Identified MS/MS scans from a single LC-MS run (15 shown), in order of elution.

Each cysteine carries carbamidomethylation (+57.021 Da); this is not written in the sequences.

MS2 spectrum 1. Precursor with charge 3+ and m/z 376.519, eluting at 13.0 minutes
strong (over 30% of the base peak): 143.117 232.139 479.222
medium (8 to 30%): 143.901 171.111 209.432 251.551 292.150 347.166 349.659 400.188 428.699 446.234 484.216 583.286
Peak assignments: 143.117 [a2] | 171.111 [b2] | 232.139 [y2] | 292.150 [y5^2] | 347.166 [y3] | 349.659 [y6^2] | 400.188 [y7^2] | 428.699 [y8^2] | 446.234 [y4] | 479.222 [y9^2] | 583.286 [y5]
Shortlist:
  GLTGTDHVDGR, probability 0.99
Modifications: none; Formula: C45H74N16O18; Calculated monoisotopic mass: 1126.5367 Da; Measured neutral mass: 1126.535 Da; Residues whose order the peaks leave open: G1-L2, G10-R11

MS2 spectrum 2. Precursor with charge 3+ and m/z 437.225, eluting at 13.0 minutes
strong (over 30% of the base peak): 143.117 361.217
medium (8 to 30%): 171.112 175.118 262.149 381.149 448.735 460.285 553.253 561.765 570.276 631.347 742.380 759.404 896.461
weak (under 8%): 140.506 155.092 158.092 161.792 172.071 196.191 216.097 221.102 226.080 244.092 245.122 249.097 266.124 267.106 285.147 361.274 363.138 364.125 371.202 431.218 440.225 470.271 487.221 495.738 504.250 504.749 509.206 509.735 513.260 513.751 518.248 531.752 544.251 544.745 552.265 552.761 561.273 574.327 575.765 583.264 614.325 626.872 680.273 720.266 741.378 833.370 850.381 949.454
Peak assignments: 143.117 [a2] | 158.092 [y1-NH3] | 171.112 [b2] | 172.071 [internal-GN] | 175.118 [y1] | 216.097 [internal-NE-CO] | 226.080 [internal-NE-H2O] | 244.092 [internal-NE] | 245.122 [y2-NH3] | 249.097 [internal-EH-H2O] | 262.149 [y2] | 266.124 [internal-HQ] | 267.106 [internal-EH] | 361.217 [y3] | 363.138 [internal-NEH-H2O] | 371.202 [y7-H2O^2] | 381.149 [internal-NEH] | 431.218 [precursor-H2O^3] | 440.225 [y8-NH3^2] | 448.735 [y8^2] | 460.285 [y4] | 504.250 [y9-H2O^2] | 504.749 [y9-NH3^2] | 509.206 [internal-NEHQ] | 513.260 [y9^2] | 561.273 [y10-H2O^2] | 561.765 [y10-NH3^2] | 570.276 [y10^2] | 574.327 [y5] | 614.325 [y6-NH3] | 631.347 [y6] | 742.380 [y7-NH3] | 759.404 [y7] | 850.381 [b8] | 896.461 [y8]
Shortlist:
  GLNEHQGNVVSR, probability 0.99
Modifications: none; Formula: C53H88N20O19; Calculated monoisotopic mass: 1308.6535 Da; Measured neutral mass: 1308.653 Da; Residues whose order the peaks leave open: G1-L2

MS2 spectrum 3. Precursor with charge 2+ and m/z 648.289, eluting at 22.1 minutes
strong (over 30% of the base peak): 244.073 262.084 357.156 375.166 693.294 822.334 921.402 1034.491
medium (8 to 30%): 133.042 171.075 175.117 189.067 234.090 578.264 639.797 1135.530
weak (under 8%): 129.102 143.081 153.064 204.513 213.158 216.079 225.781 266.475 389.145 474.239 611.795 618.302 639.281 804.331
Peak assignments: 133.042 [a1] | 175.117 [y1] | 213.158 [internal-LV] | 234.090 [a2] | 244.073 [b2-H2O] | 262.084 [b2] | 357.156 [b3-H2O] | 375.166 [b3] | 474.239 [b4] | 578.264 [y5] | 639.281 [precursor-H2O^2] | 693.294 [y6] | 804.331 [y7-H2O] | 822.334 [y7] | 921.402 [y8] | 1034.491 [y9] | 1135.530 [y10]
Shortlist:
  CTLVEDACATR, probability 0.99
Modifications: only the fixed ones; Formula: C50H86N16O20S2; Calculated monoisotopic mass: 1294.5646 Da; Measured neutral mass: 1294.563 Da; Residues whose order the peaks leave open: A7-T10

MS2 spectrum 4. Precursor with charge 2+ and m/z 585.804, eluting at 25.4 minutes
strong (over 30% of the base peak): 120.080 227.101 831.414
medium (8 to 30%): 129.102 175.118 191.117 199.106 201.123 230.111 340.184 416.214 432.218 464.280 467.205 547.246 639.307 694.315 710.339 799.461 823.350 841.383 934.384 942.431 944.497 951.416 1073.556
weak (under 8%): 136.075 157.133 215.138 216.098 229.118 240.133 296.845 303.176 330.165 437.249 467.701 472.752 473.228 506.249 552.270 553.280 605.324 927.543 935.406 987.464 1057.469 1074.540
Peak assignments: 175.118 [y1] | 199.106 [a2] | 201.123 [internal-EV-CO] | 227.101 [b2] | 229.118 [internal-EV] | 330.165 [internal-VET] | 340.184 [b3] | 416.214 [y7^2] | 472.752 [y8^2] | 506.249 [y4] | 605.324 [y5] | 831.414 [y7] | 944.497 [y8] | 1073.556 [y9]
Shortlist:
  PELPEVETTR, probability 0.99
Modifications: none; Formula: C50H83N13O19; Calculated monoisotopic mass: 1169.5928 Da; Measured neutral mass: 1169.593 Da; Residues whose order the peaks leave open: P4-E5, E7-T9

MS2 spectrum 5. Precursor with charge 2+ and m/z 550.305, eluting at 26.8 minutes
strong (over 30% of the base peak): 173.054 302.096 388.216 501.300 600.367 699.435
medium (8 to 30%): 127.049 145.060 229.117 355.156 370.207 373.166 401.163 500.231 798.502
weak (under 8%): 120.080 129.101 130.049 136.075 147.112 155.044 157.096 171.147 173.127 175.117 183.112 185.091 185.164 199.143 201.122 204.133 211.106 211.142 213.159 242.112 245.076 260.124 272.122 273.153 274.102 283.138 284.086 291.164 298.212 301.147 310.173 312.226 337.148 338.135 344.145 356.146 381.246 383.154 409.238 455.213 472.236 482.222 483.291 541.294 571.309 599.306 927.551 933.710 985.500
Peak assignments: 129.101 [y1-H2O] | 145.060 [a2] | 147.112 [y1] | 155.044 [b2-H2O] | 157.096 [internal-PS-CO] | 171.147 [internal-VV-CO] | 173.054 [b2] | 185.091 [internal-PS] | 185.164 [internal-VL-CO] | 199.143 [internal-VV] | 201.122 [internal-EV-CO] | 204.133 [y2] | 211.106 [internal-EV-H2O] | 211.142 [internal-LP] | 213.159 [internal-VL] | 229.117 [internal-EV] | 242.112 [internal-PSG] | 245.076 [internal-DE] | 273.153 [y3-H2O] | 274.102 [a3] | 284.086 [b3-H2O] | 291.164 [y3] | 298.212 [internal-VVV] | 302.096 [b3] | 312.226 [internal-VVL] | 344.145 [internal-DEV] | 370.207 [y4-H2O] | 373.166 [a4] | 383.154 [b4-H2O] | 388.216 [y4] | 401.163 [b4] | 472.236 [a5] | 482.222 [b5-H2O] | 483.291 [y5-H2O] | 500.231 [b5] | 501.300 [y5] | 541.294 [precursor-H2O^2] | 600.367 [y6] | 699.435 [y7] | 798.502 [y8] | 927.551 [y9]
Shortlist:
  GDEVVVLPSGK, probability 0.99
Modifications: none; Formula: C48H82N12O17; Calculated monoisotopic mass: 1098.5921 Da; Measured neutral mass: 1098.595 Da; Residues whose order the peaks leave open: G1-D2

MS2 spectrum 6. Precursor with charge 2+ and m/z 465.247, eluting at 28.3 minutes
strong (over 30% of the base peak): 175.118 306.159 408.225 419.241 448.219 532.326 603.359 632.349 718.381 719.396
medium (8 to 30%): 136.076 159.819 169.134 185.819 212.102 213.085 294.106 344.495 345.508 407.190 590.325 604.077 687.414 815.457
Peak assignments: 175.118 [y1] | 212.102 [b2] | 213.085 [internal-PD] | 306.159 [y2] | 408.225 [y7^2] | 419.241 [y3] | 532.326 [y4] | 603.359 [y5] | 718.381 [y6]
Shortlist:
  NPDALLMR, probability 0.99
Modifications: none; Formula: C39H68N12O12S; Calculated monoisotopic mass: 928.4800 Da; Measured neutral mass: 928.479 Da; Residues whose order the peaks leave open: none

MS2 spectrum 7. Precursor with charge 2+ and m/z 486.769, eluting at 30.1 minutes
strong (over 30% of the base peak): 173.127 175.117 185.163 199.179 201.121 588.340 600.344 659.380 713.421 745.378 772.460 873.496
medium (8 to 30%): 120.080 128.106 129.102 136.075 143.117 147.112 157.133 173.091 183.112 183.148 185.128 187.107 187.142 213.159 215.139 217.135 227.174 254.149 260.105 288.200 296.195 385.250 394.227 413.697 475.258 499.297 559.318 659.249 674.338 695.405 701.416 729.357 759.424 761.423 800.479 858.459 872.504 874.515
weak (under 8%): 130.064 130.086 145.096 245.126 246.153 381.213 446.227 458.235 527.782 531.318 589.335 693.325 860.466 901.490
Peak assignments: 175.117 [y1] | 260.105 [b3] | 288.200 [y2] | 385.250 [y3] | 499.297 [y4] | 600.344 [y5] | 695.405 [y6-H2O] | 713.421 [y6] | 901.490 [y8]
Shortlist:
  AGMLTNPLR, probability 0.99
Modifications: none; Formula: C41H73N13O12S; Calculated monoisotopic mass: 971.5222 Da; Measured neutral mass: 971.523 Da; Residues whose order the peaks leave open: G2-M3

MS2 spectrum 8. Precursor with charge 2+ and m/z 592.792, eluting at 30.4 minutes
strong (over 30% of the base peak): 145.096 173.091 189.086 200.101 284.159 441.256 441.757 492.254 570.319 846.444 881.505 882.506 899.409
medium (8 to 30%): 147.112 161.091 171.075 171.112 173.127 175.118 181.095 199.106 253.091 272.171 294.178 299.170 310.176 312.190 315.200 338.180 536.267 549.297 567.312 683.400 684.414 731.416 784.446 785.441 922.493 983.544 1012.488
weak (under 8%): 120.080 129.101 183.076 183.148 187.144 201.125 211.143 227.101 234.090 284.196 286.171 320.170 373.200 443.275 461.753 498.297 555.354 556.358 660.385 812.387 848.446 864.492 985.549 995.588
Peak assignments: 120.080 [imm(F)] | 129.101 [y1-H2O] | 145.096 [a2] | 147.112 [y1] | 173.091 [b2] | 286.171 [b3] | 310.176 [y2] | 373.200 [b4] | 536.267 [y4] | 812.387 [y6] | 899.409 [y7] | 1012.488 [y8]
Shortlist:
  TAISEFPEYK, probability 0.90
Modifications: none; Formula: C55H81N11O18; Calculated monoisotopic mass: 1183.5761 Da; Measured neutral mass: 1183.569 Da; Residues whose order the peaks leave open: T1-A2, E5-F6, P7-E8

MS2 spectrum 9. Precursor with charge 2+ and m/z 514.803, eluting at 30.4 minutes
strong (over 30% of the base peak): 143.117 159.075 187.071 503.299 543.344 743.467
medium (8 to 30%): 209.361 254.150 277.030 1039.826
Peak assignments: 159.075 [a2] | 187.071 [b2] | 543.344 [y5] | 743.467 [y7]
Shortlist:
  DAVSIPVTVK, probability 0.90
Modifications: none; Formula: C46H81N11O15; Calculated monoisotopic mass: 1027.5914 Da; Measured neutral mass: 1027.591 Da; Residues whose order the peaks leave open: D1-A2, S4-I5, P6-K10

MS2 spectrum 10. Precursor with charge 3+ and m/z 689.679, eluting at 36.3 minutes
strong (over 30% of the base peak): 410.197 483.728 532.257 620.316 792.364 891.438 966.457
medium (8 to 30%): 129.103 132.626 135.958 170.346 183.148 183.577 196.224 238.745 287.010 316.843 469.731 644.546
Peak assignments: 410.197 [b7^2] | 483.728 [b8^2] | 532.257 [b9^2] | 620.316 [y6] | 792.364 [y8] | 891.438 [y9] | 966.457 [b8]
Shortlist:
  VHM(+15.99)AHINFPLVGDPAYGGR, probability 0.90
Modifications: oxidation on M3; Formula: C93H139N27O25S; Calculated monoisotopic mass: 2066.0156 Da; Measured neutral mass: 2066.015 Da; Residues whose order the peaks leave open: V1-N7, G12-D13, P14-R19

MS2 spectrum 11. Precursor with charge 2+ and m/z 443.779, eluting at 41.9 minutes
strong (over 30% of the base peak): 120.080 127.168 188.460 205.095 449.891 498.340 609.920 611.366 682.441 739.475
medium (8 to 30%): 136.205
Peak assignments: 120.080 [imm(F)] | 205.095 [b2] | 498.340 [y4] | 739.475 [y7]
Shortlist:
  FGLAPLIR, probability 0.90
Modifications: none; Formula: C43H71N11O9; Calculated monoisotopic mass: 885.5436 Da; Measured neutral mass: 885.543 Da; Residues whose order the peaks leave open: L3-A4, P5-R8

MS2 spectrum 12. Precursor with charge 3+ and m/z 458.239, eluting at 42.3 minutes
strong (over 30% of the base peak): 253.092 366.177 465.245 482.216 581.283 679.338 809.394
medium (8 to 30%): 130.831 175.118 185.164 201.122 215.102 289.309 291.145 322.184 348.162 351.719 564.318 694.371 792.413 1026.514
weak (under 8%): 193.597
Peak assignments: 175.118 [y1] | 215.102 [internal-DV] | 253.092 [b2] | 291.145 [y4^2] | 322.184 [y2] | 482.216 [y3] | 581.283 [y4] | 679.338 [b6] | 694.371 [y5] | 809.394 [y6]
Shortlist:
  HDVVLDIVCFR, probability 0.98
Modifications: only the fixed ones; Formula: C61H97N17O17S; Calculated monoisotopic mass: 1371.6969 Da; Measured neutral mass: 1371.695 Da; Residues whose order the peaks leave open: H1-D2, V3-L5

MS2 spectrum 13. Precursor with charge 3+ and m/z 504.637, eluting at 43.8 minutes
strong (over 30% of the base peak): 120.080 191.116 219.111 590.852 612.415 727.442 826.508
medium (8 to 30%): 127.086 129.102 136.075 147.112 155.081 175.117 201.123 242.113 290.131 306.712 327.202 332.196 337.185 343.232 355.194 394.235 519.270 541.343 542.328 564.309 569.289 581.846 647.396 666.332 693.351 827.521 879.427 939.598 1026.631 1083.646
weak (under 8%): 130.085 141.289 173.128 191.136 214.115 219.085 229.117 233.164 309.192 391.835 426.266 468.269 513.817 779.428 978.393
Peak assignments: 120.080 [imm(F)] | 127.086 [internal-PG-CO] | 129.102 [y1-H2O] | 130.085 [y1-NH3] | 147.112 [y1] | 155.081 [internal-PG] | 173.128 [internal-SL-CO] | 191.116 [a2] | 201.123 [internal-SL] | 219.111 [b2] | 229.117 [internal-DL] | 242.113 [internal-PGS] | 306.712 [y5^2] | 332.196 [b3] | 343.232 [y3] | 355.194 [internal-LPGS] | 394.235 [y11^3] | 513.817 [y9^2] | 542.328 [y10^2] | 569.289 [internal-PGSLVD] | 581.846 [y11-H2O^2] | 590.852 [y11^2] | 612.415 [y5] | 647.396 [y12^2] | 727.442 [y6] | 826.508 [y7] | 939.598 [y8] | 1026.631 [y9] | 1083.646 [y10]
Shortlist:
  AFLPGSLVDLRPVK, probability 0.99
Modifications: none; Formula: C71H118N18O18; Calculated monoisotopic mass: 1510.8871 Da; Measured neutral mass: 1510.889 Da; Residues whose order the peaks leave open: A1-F2, L10-R11, P12-V13

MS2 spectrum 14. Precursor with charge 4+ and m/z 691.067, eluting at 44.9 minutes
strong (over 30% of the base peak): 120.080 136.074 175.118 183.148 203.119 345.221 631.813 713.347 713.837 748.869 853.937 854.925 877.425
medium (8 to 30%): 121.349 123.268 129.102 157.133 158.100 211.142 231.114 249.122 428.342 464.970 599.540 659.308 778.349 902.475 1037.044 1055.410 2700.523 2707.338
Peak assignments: 120.080 [imm(F)] | 136.074 [imm(Y)] | 175.118 [y1] | 183.148 [internal-PL-CO] | 203.119 [a2] | 211.142 [internal-PL] | 231.114 [b2] | 345.221 [y3] | 631.813 [y11^2] | 713.347 [y12^2] | 748.869 [y13^2] | 853.937 [y15^2] | 877.425 [y7] | 1055.410 [b9]
Shortlist:
  MVDFGGWDM(+15.99)PLAYGSQLEEHHAVR, probability 0.85
  M(+15.99)VDFGGWDMPLAYGSQLEEHHAVR, probability 0.05
The fragments leave the site open.
Modifications: oxidation on M9; Formula: C122H177N33O37S2; Calculated monoisotopic mass: 2760.2425 Da; Measured neutral mass: 2760.239 Da; Residues whose order the peaks leave open: M1-V2, D3-M9, P10-L11, G14-L17, E18-H21, A22-V23

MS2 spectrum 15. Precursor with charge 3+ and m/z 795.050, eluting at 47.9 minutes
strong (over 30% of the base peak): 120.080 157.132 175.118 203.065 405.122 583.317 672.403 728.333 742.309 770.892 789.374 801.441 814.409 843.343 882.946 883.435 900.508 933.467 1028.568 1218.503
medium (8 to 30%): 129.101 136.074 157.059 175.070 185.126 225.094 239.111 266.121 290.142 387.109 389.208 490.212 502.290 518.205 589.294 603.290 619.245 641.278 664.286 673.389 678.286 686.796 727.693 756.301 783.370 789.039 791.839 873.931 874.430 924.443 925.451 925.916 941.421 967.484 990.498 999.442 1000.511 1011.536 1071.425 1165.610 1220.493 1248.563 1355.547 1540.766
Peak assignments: 120.080 [imm(F)] | 175.070 [a2] | 175.118 [y1] | 203.065 [b2] | 239.111 [internal-TH] | 266.121 [internal-HQ] | 290.142 [y2] | 387.109 [b4-H2O] | 389.208 [y3] | 405.122 [b4] | 490.212 [a5] | 502.290 [y4] | 518.205 [b5] | 583.317 [y10^2] | 619.245 [b6] | 641.278 [internal-PMFHQ] | 672.403 [y6] | 678.286 [b12^2] | 727.693 [y19^3] | 742.309 [b13^2] | 756.301 [b7] | 770.892 [y13^2] | 789.039 [precursor-H2O^3] | 789.374 [precursor-NH3^3] | 791.839 [b14^2] | 801.441 [y7] | 814.409 [y14^2] | 843.343 [b8] | 873.931 [y15-H2O^2] | 874.430 [y15-NH3^2] | 882.946 [y15^2] | 900.508 [y8] | 924.443 [y16-H2O^2] | 933.467 [y16^2] | 941.421 [b17^2] | 1011.536 [y9-NH3] | 1028.568 [y9] | 1071.425 [b10] | 1165.610 [y10] | 1218.503 [b11] | 1355.547 [b12] | 1540.766 [y13]
Shortlist:
  SDSDITHSPMFHQVEGLLVDR, probability 0.99
Modifications: none; Formula: C102H159N29O35S; Calculated monoisotopic mass: 2382.1274 Da; Measured neutral mass: 2382.128 Da; Residues whose order the peaks leave open: S1-D2, S3-D4, P9-M10, G16-L17

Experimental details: Digestion of the proteins employed trypsin. Acquired on Orbitrap Exploris 480 with HCD.